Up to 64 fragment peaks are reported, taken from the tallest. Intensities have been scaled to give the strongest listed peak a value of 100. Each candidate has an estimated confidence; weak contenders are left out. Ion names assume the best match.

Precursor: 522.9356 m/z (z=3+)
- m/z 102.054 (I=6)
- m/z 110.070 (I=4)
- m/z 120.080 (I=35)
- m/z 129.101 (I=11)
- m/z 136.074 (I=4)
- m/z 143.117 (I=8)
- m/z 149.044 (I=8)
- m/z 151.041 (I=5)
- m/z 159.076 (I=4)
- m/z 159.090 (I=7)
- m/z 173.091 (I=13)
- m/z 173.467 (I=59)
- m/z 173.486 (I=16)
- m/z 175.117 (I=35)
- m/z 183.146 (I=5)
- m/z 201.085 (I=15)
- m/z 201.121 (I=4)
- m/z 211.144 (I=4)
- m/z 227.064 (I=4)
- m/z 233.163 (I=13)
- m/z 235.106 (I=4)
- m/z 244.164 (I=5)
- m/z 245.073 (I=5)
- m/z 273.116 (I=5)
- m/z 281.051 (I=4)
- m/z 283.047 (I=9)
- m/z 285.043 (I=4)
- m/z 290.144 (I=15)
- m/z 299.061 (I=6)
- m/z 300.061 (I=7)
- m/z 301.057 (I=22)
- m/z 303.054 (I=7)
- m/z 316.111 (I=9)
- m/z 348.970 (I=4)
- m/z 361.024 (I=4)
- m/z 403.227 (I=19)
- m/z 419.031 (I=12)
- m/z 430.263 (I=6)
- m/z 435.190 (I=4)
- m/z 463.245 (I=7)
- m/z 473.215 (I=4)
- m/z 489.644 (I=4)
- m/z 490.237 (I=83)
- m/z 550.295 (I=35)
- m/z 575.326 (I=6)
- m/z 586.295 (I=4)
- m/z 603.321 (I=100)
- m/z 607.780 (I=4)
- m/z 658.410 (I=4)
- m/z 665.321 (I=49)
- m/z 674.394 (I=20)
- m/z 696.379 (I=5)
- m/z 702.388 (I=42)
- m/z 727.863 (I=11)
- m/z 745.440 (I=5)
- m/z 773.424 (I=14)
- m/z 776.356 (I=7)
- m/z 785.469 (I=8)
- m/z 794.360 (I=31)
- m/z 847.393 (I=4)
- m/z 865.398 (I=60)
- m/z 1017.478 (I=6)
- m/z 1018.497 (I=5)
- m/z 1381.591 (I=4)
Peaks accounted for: 102.054 E immonium; 120.080 F immonium; 173.091 internal AE-CO; 175.117 y1; 201.085 internal AE; 227.064 internal ED-H2O; 245.073 internal ED; 273.116 y2-NH3; 290.144 y2; 316.111 internal AED; 403.227 y3; 473.215 b4-NH3; 490.237 b4; 550.295 y4; 575.326 a5; 586.295 b5-NH3; 603.321 b5; 665.321 y5; 674.394 a6; 702.388 b6; 773.424 b7; 776.356 y6-H2O; 794.360 y6; 847.393 y7-H2O; 865.398 y7
Best match: RFADLVAEDFIDR - 99%
Precursor mass error: +0.7 ppm; Intensity explained: 67%; Bonds covered: 9 of 12; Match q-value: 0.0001; Protein match: Phosphorylase b kinase regulatory subunit (ROHU_015029, A0A498NR97); Organism: Labeo rohita; Precursor neutral mass: 1565.785 Da

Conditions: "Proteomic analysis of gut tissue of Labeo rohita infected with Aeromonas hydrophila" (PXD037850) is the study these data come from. The sample derives from Labeo rohita. Recorded for this sample: material: intestine tissue; treatment: vehicle (PBS injection); time: 48 hours post infection. Digestion enzyme: trypsin. The mass spectrometer used was Orbitrap Fusion, with HCD as the fragmentation method.